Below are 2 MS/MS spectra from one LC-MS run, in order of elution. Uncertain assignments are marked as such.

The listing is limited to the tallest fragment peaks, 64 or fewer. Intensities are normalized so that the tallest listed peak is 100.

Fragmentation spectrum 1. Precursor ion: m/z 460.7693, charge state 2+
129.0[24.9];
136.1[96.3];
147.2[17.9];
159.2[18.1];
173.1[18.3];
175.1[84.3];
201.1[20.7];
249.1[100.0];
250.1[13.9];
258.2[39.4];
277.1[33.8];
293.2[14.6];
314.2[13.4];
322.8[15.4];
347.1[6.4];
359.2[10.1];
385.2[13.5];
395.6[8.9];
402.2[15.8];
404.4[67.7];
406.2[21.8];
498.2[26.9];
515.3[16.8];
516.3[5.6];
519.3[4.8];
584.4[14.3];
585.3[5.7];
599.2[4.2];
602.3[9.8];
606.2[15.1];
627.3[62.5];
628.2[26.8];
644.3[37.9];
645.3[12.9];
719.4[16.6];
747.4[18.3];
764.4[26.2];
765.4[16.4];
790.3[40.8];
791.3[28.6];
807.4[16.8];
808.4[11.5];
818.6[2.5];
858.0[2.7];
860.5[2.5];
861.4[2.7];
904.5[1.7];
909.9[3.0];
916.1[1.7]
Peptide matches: {"LYKNVQR": "75%"}
Interpreted peaks:
129.0[24.9] n/a;
136.1[96.3] Y immonium;
147.2[17.9] n/a;
159.2[18.1] n/a;
173.1[18.3] n/a;
175.1[84.3] y1;
201.1[20.7] n/a;
249.1[100.0] a2;
250.1[13.9] n/a;
258.2[39.4] n/a;
277.1[33.8] b2;
293.2[14.6] n/a;
314.2[13.4] n/a;
322.8[15.4] y5++;
347.1[6.4] n/a;
359.2[10.1] n/a;
385.2[13.5] y3-NH3;
395.6[8.9] n/a;
402.2[15.8] y3;
404.4[67.7] y6++;
406.2[21.8] n/a;
498.2[26.9] y4-H2O;
515.3[16.8] n/a;
516.3[5.6] n/a;
519.3[4.8] b4;
584.4[14.3] n/a;
585.3[5.7] n/a;
599.2[4.2] n/a;
602.3[9.8] n/a;
606.2[15.1] n/a;
627.3[62.5] n/a;
628.2[26.8] n/a;
644.3[37.9] y5;
645.3[12.9] y5 isotope;
719.4[16.6] n/a;
747.4[18.3] n/a;
764.4[26.2] n/a;
765.4[16.4] n/a;
790.3[40.8] n/a;
791.3[28.6] n/a;
807.4[16.8] y6;
808.4[11.5] n/a;
818.6[2.5] n/a;
858.0[2.7] n/a;
860.5[2.5] n/a;
861.4[2.7] n/a;
904.5[1.7] n/a;
909.9[3.0] n/a;
916.1[1.7] n/a

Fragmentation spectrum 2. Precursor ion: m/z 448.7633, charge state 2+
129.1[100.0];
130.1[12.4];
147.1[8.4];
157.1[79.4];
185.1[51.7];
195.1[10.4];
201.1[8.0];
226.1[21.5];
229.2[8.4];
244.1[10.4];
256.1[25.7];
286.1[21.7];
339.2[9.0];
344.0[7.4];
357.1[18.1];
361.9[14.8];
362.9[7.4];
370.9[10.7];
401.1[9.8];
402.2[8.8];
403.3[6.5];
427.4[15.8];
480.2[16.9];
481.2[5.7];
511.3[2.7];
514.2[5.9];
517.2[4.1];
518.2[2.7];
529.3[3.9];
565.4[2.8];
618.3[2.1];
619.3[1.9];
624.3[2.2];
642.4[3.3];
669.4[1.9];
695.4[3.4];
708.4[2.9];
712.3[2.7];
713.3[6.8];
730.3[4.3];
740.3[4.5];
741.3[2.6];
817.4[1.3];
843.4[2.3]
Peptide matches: {"LASNPGIPK": "55%"}
Interpreted peaks:
129.1[100.0] y1-H2O;
130.1[12.4] n/a;
147.1[8.4] y1;
157.1[79.4] a2;
185.1[51.7] b2;
195.1[10.4] n/a;
201.1[8.0] n/a;
226.1[21.5] y2-H2O;
229.2[8.4] n/a;
244.1[10.4] y2 or a3;
256.1[25.7] y5++;
286.1[21.7] n/a;
339.2[9.0] y3-H2O;
344.0[7.4] n/a;
357.1[18.1] y3;
361.9[14.8] n/a;
362.9[7.4] n/a;
370.9[10.7] n/a;
401.1[9.8] n/a;
402.2[8.8] n/a;
403.3[6.5] n/a;
427.4[15.8] n/a;
480.2[16.9] n/a;
481.2[5.7] n/a;
511.3[2.7] y5;
514.2[5.9] n/a;
517.2[4.1] n/a;
518.2[2.7] n/a;
529.3[3.9] n/a;
565.4[2.8] n/a;
618.3[2.1] n/a;
619.3[1.9] n/a;
624.3[2.2] n/a;
642.4[3.3] n/a;
669.4[1.9] n/a;
695.4[3.4] y7-NH3;
708.4[2.9] n/a;
712.3[2.7] y7;
713.3[6.8] n/a;
730.3[4.3] n/a;
740.3[4.5] n/a;
741.3[2.6] n/a;
817.4[1.3] n/a;
843.4[2.3] n/a

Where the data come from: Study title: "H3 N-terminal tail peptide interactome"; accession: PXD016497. Organism of origin: Xenopus laevis. The study asks why the histone variant H3.3, and in particular its serine 31, is required for Xenopus gastrulation. Biotinylated H3.3 N-terminal tail peptides (wild type, S31A, phospho-mimic S31D) were used as baits in pull-downs from interphase or mitotic Xenopus egg extracts to identify proteins attracted or repelled by the S31 change. Protease: trypsin. The mass spectrometer used was Orbitrap Fusion, with HCD as the fragmentation method. Fragments were measured at unit resolution, so match them within 0.5 m/z.